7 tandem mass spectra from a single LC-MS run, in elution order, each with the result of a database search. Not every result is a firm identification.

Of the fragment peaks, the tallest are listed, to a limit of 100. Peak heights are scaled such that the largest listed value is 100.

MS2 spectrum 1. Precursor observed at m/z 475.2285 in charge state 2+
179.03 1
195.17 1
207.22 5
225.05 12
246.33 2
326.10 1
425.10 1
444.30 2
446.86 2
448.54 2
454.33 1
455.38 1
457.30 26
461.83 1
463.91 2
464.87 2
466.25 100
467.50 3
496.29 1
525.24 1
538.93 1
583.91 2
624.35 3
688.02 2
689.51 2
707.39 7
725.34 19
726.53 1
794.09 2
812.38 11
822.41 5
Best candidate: no peptide assigned
Observed mass: 948.442 Da

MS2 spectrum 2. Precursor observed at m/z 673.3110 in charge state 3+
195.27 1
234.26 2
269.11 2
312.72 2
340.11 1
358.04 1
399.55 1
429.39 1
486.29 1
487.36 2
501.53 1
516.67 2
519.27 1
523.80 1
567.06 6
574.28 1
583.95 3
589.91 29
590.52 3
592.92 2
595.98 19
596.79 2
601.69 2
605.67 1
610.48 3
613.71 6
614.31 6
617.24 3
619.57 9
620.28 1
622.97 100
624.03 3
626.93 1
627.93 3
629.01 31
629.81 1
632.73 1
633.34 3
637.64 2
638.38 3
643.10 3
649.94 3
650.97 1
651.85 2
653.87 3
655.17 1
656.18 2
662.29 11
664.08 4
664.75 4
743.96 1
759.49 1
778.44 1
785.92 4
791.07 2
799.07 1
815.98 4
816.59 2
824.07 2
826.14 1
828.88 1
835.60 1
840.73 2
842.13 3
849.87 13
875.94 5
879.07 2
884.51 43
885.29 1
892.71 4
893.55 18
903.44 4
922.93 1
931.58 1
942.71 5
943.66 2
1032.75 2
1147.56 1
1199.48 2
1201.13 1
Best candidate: unidentified
Observed mass: 2016.911 Da

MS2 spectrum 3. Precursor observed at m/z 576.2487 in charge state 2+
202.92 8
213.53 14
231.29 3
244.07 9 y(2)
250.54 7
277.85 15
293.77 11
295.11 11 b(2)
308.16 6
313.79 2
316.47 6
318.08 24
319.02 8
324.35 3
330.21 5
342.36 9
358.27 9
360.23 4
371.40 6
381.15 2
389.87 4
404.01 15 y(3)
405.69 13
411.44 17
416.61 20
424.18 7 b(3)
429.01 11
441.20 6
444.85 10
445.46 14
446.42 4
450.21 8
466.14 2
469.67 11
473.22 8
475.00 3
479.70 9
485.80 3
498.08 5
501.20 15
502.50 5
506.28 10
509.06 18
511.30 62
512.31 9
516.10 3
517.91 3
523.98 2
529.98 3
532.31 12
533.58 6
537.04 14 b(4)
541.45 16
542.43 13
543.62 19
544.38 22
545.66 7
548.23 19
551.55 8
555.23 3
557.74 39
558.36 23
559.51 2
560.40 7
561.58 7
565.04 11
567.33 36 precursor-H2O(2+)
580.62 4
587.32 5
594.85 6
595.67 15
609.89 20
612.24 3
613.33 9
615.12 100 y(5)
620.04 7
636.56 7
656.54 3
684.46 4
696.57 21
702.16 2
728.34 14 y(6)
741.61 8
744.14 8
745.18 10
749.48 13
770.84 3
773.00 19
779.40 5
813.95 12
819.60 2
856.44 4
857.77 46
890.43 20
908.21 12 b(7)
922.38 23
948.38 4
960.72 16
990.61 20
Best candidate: M[Oxidation]M[Oxidation]ELPNC[Carbamidomethyl]PK (confidence 0.90)
PTMs: oxidation on M1, oxidation on M2 and carbamidomethylation on C7
Error: +0.7 ppm
Intensity explained: 18%
Backbone bonds with an ion: 5 of 8
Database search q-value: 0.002
Protein's organism: Trichococcus patagoniensis
Observed mass: 1150.483 Da

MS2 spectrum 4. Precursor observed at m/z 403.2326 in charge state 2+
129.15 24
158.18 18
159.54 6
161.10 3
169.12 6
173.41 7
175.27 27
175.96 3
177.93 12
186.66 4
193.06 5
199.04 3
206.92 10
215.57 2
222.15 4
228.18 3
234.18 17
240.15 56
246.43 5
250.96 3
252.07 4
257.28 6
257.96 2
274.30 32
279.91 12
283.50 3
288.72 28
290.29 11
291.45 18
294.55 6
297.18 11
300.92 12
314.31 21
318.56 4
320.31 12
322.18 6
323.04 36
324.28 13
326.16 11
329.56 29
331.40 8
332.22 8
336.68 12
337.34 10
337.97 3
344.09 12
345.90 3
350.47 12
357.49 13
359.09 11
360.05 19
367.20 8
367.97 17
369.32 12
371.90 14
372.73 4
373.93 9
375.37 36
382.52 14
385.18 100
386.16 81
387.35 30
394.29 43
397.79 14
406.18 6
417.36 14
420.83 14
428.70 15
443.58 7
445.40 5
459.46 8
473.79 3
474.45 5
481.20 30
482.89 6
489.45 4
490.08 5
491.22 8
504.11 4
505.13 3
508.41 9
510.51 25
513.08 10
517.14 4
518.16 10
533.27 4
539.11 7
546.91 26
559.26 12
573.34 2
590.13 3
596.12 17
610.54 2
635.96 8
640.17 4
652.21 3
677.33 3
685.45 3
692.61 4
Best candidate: none found
Observed mass: 804.451 Da

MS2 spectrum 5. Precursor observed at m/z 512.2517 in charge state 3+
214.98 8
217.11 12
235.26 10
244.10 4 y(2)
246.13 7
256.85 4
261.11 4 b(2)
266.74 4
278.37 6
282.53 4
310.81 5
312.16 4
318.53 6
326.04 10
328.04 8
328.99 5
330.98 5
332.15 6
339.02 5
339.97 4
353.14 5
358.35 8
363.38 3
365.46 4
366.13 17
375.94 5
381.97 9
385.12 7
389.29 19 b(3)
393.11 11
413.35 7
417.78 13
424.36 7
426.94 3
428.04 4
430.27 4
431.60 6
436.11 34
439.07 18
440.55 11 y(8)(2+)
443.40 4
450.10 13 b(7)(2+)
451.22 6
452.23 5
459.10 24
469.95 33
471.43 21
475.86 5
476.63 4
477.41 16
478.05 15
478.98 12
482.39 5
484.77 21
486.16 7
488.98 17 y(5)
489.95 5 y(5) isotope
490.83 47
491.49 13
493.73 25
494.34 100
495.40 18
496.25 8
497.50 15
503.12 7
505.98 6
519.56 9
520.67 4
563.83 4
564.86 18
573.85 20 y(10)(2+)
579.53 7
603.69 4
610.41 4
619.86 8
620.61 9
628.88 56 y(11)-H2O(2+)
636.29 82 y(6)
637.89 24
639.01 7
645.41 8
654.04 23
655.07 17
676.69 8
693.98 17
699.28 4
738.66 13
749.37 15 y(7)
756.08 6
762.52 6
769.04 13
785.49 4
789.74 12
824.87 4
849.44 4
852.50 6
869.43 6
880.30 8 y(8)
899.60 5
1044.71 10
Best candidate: M[Oxidation]LQEHMIFTGSPK (confidence 0.99)
PTMs: oxidation on M1
Error: +0.8 ppm
Intensity explained: 21%
Backbone bonds with an ion: 7 of 12
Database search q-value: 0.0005
Protein's organism: Trichococcus patagoniensis
Observed mass: 1533.733 Da

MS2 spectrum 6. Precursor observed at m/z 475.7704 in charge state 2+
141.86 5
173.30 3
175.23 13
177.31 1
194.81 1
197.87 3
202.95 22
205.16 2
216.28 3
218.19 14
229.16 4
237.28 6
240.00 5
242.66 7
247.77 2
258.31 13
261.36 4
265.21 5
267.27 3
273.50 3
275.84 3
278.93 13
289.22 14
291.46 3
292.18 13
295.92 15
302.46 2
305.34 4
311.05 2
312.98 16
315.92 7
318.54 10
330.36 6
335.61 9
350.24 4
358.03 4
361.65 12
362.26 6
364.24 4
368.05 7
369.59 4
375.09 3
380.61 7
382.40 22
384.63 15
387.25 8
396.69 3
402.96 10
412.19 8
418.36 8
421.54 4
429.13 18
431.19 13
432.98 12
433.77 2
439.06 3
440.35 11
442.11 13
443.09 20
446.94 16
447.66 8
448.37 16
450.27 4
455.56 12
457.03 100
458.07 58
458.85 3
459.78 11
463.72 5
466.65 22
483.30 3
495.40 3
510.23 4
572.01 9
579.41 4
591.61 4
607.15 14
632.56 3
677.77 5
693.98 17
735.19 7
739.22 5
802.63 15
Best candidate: no peptide assigned
Observed mass: 949.526 Da

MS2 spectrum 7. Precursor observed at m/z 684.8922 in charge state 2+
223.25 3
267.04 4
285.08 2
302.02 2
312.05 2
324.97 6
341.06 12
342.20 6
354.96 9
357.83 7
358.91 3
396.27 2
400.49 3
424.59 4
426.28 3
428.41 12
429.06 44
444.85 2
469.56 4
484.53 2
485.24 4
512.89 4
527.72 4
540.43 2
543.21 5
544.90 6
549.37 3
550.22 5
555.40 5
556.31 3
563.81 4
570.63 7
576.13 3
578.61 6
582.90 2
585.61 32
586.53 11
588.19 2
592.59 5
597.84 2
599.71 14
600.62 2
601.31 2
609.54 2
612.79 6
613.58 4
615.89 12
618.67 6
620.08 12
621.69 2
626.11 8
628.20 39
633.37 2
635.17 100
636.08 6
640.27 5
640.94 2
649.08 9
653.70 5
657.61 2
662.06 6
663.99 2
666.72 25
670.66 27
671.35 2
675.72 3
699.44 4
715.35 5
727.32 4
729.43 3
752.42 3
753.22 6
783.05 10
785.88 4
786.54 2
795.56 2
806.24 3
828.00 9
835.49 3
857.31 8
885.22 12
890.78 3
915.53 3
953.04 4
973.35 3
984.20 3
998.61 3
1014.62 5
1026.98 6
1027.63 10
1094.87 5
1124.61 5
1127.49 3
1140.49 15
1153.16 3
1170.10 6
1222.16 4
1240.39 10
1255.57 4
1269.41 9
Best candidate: not identified
Observed mass: 1367.770 Da

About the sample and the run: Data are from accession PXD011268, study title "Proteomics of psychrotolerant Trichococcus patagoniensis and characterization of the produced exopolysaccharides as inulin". Sample organism: Trichococcus patagoniensis. Conditions of this sample: strain: DSM 18806T; material: cells; treatment: growth at 30 °C; extract: French press lysate, in-gel tryptic digest; fraction: gel slice d. The proteins had been digested by trypsin. Instrument = LTQ Orbitrap; fragmentation = CID. Fragment masses are of low resolution, good to about 0.5 m/z.